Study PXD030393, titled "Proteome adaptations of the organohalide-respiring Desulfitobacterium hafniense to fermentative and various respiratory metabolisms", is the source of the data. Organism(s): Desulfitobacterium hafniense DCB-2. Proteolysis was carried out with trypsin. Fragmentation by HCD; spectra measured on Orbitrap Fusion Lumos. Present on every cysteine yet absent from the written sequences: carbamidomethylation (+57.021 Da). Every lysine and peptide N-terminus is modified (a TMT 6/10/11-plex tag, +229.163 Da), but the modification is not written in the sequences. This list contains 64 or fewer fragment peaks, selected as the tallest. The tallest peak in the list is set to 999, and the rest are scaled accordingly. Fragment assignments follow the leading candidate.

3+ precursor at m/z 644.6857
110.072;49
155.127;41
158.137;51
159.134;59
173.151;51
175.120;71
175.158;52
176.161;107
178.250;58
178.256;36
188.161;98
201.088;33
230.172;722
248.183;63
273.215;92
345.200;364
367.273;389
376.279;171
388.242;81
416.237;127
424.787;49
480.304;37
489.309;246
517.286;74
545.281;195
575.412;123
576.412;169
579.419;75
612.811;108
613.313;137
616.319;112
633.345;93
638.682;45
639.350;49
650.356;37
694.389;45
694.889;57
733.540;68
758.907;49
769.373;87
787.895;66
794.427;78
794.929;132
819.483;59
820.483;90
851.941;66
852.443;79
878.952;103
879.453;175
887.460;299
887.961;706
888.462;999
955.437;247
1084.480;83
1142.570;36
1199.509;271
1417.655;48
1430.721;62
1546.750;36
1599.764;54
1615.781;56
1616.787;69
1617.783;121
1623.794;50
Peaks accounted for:
  376.279 y1 +K
  733.540 y2 +K
  367.273 y2^2+
  424.787 y3^2+ +D
  489.309 y4^2+ +E
  694.389 y8^2+
  758.907 y9^2+ +E
  794.427 y10^2+ +A
  345.200 b1 +D
  416.237 b2 +A
  545.281 b3 +E
  616.319 b4 +A
  769.373 b5 +H[Oxidation]
  955.437 b7 +AD
  1084.480 b8 +E
  1199.509 b9 +D
  480.304 y4-H2O^2+
  650.356 y7-NH3^2+
  388.242 a2
  517.286 a3
  638.682 parent-H2O^3+
  110.072 immonium H
  230.172 intact tag
  694.889 y8^2+ isotope
  794.929 y10^2+ isotope
Possible sequences:
* DAEAH[Oxidation]ADEDKK: 90%
PTMs: oxidation on H5
Elemental formula: C73[13C]12H137N18[15N]3O29
Calculated mass: 1931.0205 Da
Intensity explained: 45%
Cleavages seen: 9 of 10
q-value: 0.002
Protein: Chaperone protein DnaK (dnaK, B8FUN4)
Location: 489-499
Neutral mass: 1931.035 Da
Order not fixed by the main ion series: A6-D7